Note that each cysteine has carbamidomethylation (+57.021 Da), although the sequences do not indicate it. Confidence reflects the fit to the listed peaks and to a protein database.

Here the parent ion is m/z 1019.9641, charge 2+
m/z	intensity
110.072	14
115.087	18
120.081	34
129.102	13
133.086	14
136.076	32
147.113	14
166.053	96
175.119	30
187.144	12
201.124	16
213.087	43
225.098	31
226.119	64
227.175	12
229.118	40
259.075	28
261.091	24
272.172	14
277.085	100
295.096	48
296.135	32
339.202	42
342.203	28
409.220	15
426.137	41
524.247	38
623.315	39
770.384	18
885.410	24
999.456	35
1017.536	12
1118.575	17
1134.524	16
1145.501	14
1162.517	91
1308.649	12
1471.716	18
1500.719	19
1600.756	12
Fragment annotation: {"y1 +M[+15.9949]": 166.053, "y2 +E": 295.096, "y3 +M": 426.137, "b2 +SH": 225.098, "b3 +A": 296.135, "b4 +L": 409.220, "b5 +D": 524.247, "b6 +V": 623.315, "b7 +F": 770.384, "b8 +D": 885.410, "b9 +N": 999.456, "b10 +Y": 1162.517, "b13 +PQL": 1500.719, "y2-H2O": 277.085, "b10-NH3": 1145.501, "a10": 1134.524, "int LD-CO": 201.124, "int PQ": 226.119, "int LL": 227.175, "int LD": 229.118, "int ME": 261.091, "int PQL": 339.202, "imm H": 110.072, "imm F": 120.081, "imm Y": 136.076}
Best candidate: SHALDVFDNYPQLLMEM[+15.9949]
Confidence: very strong
Next best: -
Mods: oxidation on M17
Molecular formula: C90H135N21O29S2
Monoisotopic mass: 2037.9176 Da
Precursor error: -1.9 ppm
Explained intensity: 77%
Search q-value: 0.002

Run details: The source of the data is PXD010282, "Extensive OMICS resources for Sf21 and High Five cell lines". Organisms in this study: Spodoptera frugiperda and Trichoplusia ni. The protein sample was treated with trypsin for digestion. Fragment peaks have been charge-reduced to 1+ wherever their charge could be determined.